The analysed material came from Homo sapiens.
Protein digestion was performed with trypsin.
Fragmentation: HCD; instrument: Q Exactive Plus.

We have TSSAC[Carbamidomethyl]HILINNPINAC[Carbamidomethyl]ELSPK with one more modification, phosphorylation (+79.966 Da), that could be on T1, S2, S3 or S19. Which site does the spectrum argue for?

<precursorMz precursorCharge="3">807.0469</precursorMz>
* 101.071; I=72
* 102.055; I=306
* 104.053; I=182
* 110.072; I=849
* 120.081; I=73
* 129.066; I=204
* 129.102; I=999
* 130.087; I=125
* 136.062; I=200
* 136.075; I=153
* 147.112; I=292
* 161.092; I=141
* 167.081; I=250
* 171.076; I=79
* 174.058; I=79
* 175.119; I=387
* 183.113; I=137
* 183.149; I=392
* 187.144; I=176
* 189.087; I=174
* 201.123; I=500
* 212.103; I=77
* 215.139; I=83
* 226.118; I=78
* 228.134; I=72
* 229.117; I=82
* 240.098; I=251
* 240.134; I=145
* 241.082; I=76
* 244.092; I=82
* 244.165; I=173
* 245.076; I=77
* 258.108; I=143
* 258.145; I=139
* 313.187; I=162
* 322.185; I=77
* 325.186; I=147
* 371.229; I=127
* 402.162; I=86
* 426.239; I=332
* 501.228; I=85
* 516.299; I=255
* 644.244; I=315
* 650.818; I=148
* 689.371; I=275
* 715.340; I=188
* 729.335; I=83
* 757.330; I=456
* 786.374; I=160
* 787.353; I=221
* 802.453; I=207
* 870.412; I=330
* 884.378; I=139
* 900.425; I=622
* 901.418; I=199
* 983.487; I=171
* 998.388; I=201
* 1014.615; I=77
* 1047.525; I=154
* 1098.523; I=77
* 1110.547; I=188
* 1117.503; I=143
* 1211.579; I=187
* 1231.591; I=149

b6 at 644.244, b7 at 757.330 and b8 at 870.412 will fit S19 but will not fit S3. Take b6 at 644.244, b7 at 757.330 and b8 at 870.412: this evidence fits S19 and not S2. b6 at 644.244, b7 at 757.330 and b8 at 870.412 can be explained by S19 but not by T1. The site turns out to be S19: TSSAC[Carbamidomethyl]HILINNPINAC[Carbamidomethyl]ELS[Phospho]PK.

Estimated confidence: confident
Assigned peaks: 102.06: immonium E | 110.07: immonium H | 129.10: y1-H2O | 130.09: y1-NH3 | 147.11: y1 | 161.09: a2 | 171.08: b2-H2O | 189.09: b2 | 244.17: y2 | 258.11: b3-H2O | 313.19: y3-H3PO4 | 325.19: internal NPI | 644.24: b6 | 715.34: y6-H3PO4 | 729.34: a7 | 757.33: b7 | 786.37: y7-H3PO4 | 870.41: b8 | 900.43: y8-H3PO4 | 983.49: b9 | 1211.58: b11